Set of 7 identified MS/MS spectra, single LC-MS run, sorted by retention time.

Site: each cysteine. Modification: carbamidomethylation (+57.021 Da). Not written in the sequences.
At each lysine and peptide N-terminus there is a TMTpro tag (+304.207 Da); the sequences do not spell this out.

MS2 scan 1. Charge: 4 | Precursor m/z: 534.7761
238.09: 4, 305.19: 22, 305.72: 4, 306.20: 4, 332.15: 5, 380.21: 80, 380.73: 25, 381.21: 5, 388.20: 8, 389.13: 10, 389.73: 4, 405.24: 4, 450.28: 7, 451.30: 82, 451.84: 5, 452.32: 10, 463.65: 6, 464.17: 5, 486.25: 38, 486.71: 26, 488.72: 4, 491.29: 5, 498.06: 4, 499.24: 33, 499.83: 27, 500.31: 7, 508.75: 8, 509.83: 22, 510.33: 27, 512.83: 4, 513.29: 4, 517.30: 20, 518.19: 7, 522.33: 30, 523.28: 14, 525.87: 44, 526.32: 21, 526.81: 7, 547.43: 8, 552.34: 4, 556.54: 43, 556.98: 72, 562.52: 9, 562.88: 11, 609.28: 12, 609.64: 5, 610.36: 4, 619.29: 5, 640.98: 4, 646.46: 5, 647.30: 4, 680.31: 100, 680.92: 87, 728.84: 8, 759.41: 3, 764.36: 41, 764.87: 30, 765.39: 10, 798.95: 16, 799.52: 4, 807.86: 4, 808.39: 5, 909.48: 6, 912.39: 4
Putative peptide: GSTAHDQEGGDPASAK, probability 90%
Mass error: +0.6 ppm; Intensity explained: 43%; Bonds covered: 6 of 15; Source protein: Uncharacterized protein (KY5_6406c, A0A291QIV9)
What each peak is: 451.30 [y1], 522.33 [y2], 609.28 [y3], 305.19 [y3^2+], 389.13 [y5^2+], 380.21 [b5^2+], 728.84 [b12^2+], 764.36 [b13^2+], 807.86 [b14^2+], 759.41 [y5-18], 556.98 [b8-18^2+], 798.95 [b14-18^2+], 680.31 [y4 or b11^2+], 523.28 [y2 isotope]

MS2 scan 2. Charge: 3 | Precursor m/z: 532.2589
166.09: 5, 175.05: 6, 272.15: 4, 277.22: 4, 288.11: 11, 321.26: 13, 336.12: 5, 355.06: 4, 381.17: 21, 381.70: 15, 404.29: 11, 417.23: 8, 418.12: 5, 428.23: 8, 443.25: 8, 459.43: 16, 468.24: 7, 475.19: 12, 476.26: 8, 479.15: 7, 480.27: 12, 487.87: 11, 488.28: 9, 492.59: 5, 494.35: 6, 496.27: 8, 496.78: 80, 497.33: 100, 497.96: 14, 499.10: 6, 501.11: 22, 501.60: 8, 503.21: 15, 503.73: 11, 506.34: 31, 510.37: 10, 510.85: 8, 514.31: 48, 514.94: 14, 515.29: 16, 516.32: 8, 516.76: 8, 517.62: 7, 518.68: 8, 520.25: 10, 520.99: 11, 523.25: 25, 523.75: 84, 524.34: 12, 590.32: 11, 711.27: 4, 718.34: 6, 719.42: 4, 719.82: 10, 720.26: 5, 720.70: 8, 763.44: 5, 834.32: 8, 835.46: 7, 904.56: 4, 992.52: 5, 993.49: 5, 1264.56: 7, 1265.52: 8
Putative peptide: IGDEDADEDRR, probability 90%
Mass error: -0.4 ppm; Intensity explained: 13%; Bonds covered: 6 of 10; Source protein: DUF6777 domain-containing protein (KY5_7398, A0A291QLM6)
What each peak is: 175.05 [y1], 166.09 [y2^2+], 288.11 [y4^2+], 381.17 [y6^2+], 503.21 [y8^2+], 475.19 [b2], 590.32 [b3], 834.32 [b5], 510.85 [b7^2+], 1264.56 [b9], 428.23 [y3-18], 494.35 [y8-18^2+]

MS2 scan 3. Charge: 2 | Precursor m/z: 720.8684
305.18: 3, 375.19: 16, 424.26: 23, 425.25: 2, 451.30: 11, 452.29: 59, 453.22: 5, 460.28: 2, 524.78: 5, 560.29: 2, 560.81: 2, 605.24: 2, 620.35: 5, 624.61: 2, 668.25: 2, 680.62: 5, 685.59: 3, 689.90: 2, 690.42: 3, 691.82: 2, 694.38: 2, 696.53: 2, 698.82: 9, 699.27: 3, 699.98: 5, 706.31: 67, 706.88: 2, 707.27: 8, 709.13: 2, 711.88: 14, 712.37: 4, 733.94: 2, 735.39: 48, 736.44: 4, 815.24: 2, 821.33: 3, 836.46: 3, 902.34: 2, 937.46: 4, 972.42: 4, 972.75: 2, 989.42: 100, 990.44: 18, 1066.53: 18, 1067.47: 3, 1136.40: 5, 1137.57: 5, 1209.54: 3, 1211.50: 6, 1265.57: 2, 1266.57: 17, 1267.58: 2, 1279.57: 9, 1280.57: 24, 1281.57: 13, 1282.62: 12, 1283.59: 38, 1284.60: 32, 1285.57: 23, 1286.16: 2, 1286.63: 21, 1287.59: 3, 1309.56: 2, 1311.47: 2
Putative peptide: FPADTTEAER, probability 99%
Mass error: +0.4 ppm; Intensity explained: 59%; Bonds covered: 8 of 9; Source protein: ABC transporter ATP-binding protein (KY5_1710c, A0A291Q5C0)
What each peak is: 375.19 [y3], 605.24 [y5], 706.31 [y6], 821.33 [y7], 989.42 [y9], 452.29 [b1], 620.35 [b3], 735.39 [b4], 836.46 [b5], 937.46 [b6], 1066.53 [b7], 1137.57 [b8], 1266.57 [b9], 972.42 [y9-17], 424.26 [a1], 711.88 [precursor-18^2+], 453.22 [b1 isotope], 736.44 [b4 isotope], 990.44 [y9 isotope], 1067.47 [b7 isotope], 1267.58 [b9 isotope]

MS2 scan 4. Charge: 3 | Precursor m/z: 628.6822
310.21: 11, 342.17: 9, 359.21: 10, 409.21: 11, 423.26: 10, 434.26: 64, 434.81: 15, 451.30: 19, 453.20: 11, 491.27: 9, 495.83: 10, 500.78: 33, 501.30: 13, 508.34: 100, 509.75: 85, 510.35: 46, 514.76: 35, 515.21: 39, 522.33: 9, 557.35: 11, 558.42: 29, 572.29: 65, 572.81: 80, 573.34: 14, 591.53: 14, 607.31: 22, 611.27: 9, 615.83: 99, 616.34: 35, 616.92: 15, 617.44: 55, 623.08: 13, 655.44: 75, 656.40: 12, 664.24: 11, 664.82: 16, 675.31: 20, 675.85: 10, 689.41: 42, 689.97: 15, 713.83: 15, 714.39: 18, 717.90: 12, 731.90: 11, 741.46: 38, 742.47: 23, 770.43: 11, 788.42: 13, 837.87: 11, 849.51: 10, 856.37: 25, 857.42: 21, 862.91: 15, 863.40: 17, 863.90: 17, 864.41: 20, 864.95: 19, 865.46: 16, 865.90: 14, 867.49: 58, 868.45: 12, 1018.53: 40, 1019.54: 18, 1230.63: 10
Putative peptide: RAYAFDDIAVVPSR, probability 90%
Mass error: +1.2 ppm; Intensity explained: 20%; Bonds covered: 5 of 13
What each peak is: 359.21 [y3], 557.35 [y5], 741.46 [y7], 856.37 [y8], 514.76 [b6^2+], 572.29 [b7^2+], 664.82 [b9^2+], 713.83 [b10^2+], 342.17 [y3-17], 611.27 [y6-17], 655.44 [b9-18^2+], 742.47 [y7 isotope]

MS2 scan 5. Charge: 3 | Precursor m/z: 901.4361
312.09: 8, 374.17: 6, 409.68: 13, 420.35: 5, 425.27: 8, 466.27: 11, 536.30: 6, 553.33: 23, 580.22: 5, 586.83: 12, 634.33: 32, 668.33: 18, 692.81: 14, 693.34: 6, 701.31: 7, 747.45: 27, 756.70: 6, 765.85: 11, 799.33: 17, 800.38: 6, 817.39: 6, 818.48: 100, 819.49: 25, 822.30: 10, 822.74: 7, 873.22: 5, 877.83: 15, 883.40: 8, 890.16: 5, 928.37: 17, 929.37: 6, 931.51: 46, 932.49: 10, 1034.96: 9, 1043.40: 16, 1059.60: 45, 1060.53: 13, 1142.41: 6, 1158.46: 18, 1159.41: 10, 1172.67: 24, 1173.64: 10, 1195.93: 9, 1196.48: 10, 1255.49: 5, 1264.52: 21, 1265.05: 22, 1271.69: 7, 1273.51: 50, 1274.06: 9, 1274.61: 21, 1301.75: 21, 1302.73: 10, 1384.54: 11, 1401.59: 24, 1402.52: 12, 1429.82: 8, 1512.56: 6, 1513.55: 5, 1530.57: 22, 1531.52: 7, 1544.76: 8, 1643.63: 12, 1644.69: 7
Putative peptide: DVDLALQLEQDDDEMDQLHR, probability 99%
Mass error: +1.4 ppm; Intensity explained: 85%; Bonds covered: 18 of 19; Source protein: Phosphate-specific transport system accessory protein PhoU (KY5_3738, A0A291QB74)
What each peak is: 312.09 [y2], 425.27 [y3], 553.33 [y4], 668.33 [y5], 799.33 [y6], 928.37 [y7], 1043.40 [y8], 1158.46 [y9], 580.22 [y9^2+], 1273.51 [y10], 1401.59 [y11], 701.31 [y11^2+], 1530.57 [y12], 765.85 [y12^2+], 1643.63 [y13], 822.30 [y13^2+], 1034.96 [y17^2+], 420.35 [b1], 634.33 [b3], 747.45 [b4], 374.17 [b4^2+], 818.48 [b5], 409.68 [b5^2+], 931.51 [b6], 466.27 [b6^2+], 1059.60 [b7], 1172.67 [b8], 586.83 [b8^2+], 1301.75 [b9], 1429.82 [b10], 1544.76 [b11], 1196.48 [b18^2+], 1265.05 [b19^2+], 536.30 [y4-17], 1384.54 [y11-17], 1512.56 [y12-18], 756.70 [y12-18^2+], 877.83 [y14-17^2+ or y14-18^2+], 819.49 [b5 isotope], 929.37 [y7 isotope], 932.49 [b6 isotope], 1060.53 [b7 isotope], 1159.41 [y9 isotope], 1173.64 [b8 isotope], 1302.73 [b9 isotope], 1402.52 [y11 isotope], 1531.52 [y12 isotope], 1644.69 [y13 isotope]

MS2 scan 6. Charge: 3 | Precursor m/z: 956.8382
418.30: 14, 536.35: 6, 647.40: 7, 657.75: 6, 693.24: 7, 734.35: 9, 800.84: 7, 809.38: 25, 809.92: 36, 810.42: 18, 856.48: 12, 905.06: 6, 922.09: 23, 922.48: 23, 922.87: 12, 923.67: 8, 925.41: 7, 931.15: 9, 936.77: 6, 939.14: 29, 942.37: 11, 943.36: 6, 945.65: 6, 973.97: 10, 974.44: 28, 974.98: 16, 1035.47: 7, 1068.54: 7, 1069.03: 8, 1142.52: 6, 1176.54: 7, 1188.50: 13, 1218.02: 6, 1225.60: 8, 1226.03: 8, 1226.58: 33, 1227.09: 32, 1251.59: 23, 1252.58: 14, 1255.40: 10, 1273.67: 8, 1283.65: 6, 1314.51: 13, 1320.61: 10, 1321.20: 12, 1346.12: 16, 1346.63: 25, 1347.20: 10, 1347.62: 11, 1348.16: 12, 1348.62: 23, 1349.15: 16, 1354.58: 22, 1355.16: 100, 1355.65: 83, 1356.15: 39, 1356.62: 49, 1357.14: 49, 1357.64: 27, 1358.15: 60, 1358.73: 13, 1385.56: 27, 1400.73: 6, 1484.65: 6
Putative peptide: LTQCDLTDSIVLTNTRPGFAWR, probability 90%
Mass error: +0.1 ppm; Intensity explained: 21%; Bonds covered: 7 of 21; Source protein: B12-binding domain-containing protein (KY5_0358, A0A291Q1K8)
What each peak is: 809.92 [y14^2+], 974.44 [y17^2+], 1226.58 [y21^2+], 418.30 [b1], 647.40 [b3], 922.48 [b5], 1035.47 [b6], 1251.59 [b8], 1069.03 [b16^2+], 1348.16 [b21^2+], 1188.50 [y10-17], 1400.73 [y12-17], 1320.61 [b9-18], 931.15 [b14-18^2+], 1252.58 [b8 isotope]

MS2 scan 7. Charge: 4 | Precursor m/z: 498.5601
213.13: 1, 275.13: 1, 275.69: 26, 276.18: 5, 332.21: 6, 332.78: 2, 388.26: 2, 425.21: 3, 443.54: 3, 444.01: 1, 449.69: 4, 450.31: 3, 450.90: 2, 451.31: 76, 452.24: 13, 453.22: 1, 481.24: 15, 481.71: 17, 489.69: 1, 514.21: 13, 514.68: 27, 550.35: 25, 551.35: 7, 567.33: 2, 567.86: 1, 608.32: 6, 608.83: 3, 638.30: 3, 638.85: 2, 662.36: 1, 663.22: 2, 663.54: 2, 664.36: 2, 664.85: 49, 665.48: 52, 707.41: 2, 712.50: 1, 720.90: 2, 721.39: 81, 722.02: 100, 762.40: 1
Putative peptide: GFLEHVDLLLVK, probability 90%
Mass error: +0.0 ppm; Intensity explained: 53%; Bonds covered: 4 of 11; Source protein: Large ribosomal subunit protein bL25 (rplY, A0ABY3WYJ4)
What each peak is: 451.31 [y1], 550.35 [y2], 275.69 [y2^2+], 332.21 [y3^2+], 608.32 [b8^2+], 664.85 [b9^2+], 721.39 [b10^2+], 481.24 [a2], 452.24 [y1 isotope], 551.35 [y2 isotope]

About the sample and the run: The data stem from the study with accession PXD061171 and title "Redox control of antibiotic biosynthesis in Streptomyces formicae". The sample was taken from Streptomyces formicae. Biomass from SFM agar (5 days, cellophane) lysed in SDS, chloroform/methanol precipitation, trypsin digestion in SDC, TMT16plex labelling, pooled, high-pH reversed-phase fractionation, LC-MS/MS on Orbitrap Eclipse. Recorded for this sample: material: whole-cell biomass; medium: SFM agar; time: 5 days growth. Proteins were cut into peptides with trypsin. Instrument and fragmentation method: Orbitrap Eclipse, CID. Fragment m/z values are accurate only to about 0.5.